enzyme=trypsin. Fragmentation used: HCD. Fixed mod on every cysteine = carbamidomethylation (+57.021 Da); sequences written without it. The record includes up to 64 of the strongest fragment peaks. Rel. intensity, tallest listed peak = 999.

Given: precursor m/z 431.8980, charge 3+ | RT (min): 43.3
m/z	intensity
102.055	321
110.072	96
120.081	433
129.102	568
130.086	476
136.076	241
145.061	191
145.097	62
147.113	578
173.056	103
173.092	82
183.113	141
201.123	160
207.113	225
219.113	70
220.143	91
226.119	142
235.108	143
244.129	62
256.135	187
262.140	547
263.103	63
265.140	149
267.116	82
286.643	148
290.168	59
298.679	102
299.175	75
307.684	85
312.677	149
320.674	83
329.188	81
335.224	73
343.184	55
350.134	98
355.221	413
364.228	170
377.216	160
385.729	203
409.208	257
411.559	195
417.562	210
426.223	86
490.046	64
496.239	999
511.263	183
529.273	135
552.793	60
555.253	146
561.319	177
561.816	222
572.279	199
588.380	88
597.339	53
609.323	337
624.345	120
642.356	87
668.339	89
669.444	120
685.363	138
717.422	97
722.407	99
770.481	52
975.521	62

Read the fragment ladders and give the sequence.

Precursor: m/z 431.8980; charge: 3+; neutral mass: 1292.672 Da.

y fragments, read from the C-terminus, starting with one water and one proton (19.018):
y1 147.113: +128.095 = K
y2 262.140: +115.027 = D
y3 409.208: +147.068 = F
y4 496.239: +87.031 = S
y5 609.323: +113.084 = L/I
y6 722.407: +113.084 = L/I
Last y ion to MH+: 571.27 = a stretch that the mass alone does not identify

b series, read from the N-terminus, beginning at a proton (1.007):
b ion 173.056: +172.049 = maybe D + G; order not shown
b ion 572.279: +399.223 = a stretch that the mass alone does not identify
b ion 685.363: +113.084 = L/I

These singly charged ions give only part of the sequence: (172.049 Da)(399.223 Da)LLSFDK. I and L are not distinguished.

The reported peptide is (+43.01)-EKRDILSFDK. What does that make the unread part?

(+43.01)-E weighs 172.048, for the gap of 172.049.
KRD weighs 399.223, for the gap of 399.223.
Calculated mass 1292.672 Da; observed 1292.672 Da.

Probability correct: 99%
Peak assignments: [(496.24, "y4"), (147.11, "y1"), (129.10, "y1-H2O"), (262.14, "y2"), (130.09, "y1-NH3"), (120.08, "imm. F"), (609.32, "y5"), (102.06, "imm. E"), (409.21, "y3"), (207.11, "int(SF-CO)"), (561.82, "y9++ 13C"), (572.28, "b4"), (145.06, "a1"), (561.32, "y9++"), (201.12, "int(LS)"), (286.64, "b4++"), (555.25, "b4-NH3"), (235.11, "int(SF)"), (183.11, "int(LS-H2O)"), (685.36, "b5"), (173.06, "b1"), (722.41, "y6"), (350.13, "int(SFD)"), (668.34, "b5-NH3"), (426.22, "precursor-NH3+++"), (263.10, "int(FD)"), (975.52, "y8-H2O"), (244.13, "y2-H2O"), (343.18, "b5++")]